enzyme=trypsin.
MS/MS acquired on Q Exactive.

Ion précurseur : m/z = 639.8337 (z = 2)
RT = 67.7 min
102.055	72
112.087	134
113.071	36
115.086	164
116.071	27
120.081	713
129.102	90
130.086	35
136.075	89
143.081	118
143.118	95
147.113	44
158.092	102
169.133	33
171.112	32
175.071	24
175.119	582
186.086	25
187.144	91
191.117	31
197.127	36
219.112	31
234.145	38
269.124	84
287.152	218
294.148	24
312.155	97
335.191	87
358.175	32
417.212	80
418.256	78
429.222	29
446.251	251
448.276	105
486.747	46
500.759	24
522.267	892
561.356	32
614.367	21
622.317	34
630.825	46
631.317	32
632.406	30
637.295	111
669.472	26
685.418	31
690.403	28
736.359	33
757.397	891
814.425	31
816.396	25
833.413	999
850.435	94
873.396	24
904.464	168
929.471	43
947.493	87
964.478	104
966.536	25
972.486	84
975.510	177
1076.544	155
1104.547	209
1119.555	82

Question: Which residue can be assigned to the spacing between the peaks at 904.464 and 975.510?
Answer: The match is alanine (A): gap 71.046, residue mass 71.037.

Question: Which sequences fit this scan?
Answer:
1) AAFRPVDFAER 0.99

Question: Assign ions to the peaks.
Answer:
y1	175.119
y4	522.267
y5	637.295
y6	736.359
y7	833.413
y7^2	417.212
b2	143.081
b4	446.251
b7	757.397
b8	904.464
b9	975.510
b10	1104.547
y1-17	158.092
y3-17	358.175
y7-17	816.396
y8-17	972.486
y8-17^2	486.747
y9-17	1119.555
b4-17	429.222
a2	115.086
a4	418.256
prec-18^2	630.825
prec-17^2	631.317
internal PV-28	169.133
internal AF-28	191.117
internal PV	197.127
internal AF	219.112
internal PVD	312.155
immonium E	102.055
immonium R-17	112.087
immonium F	120.081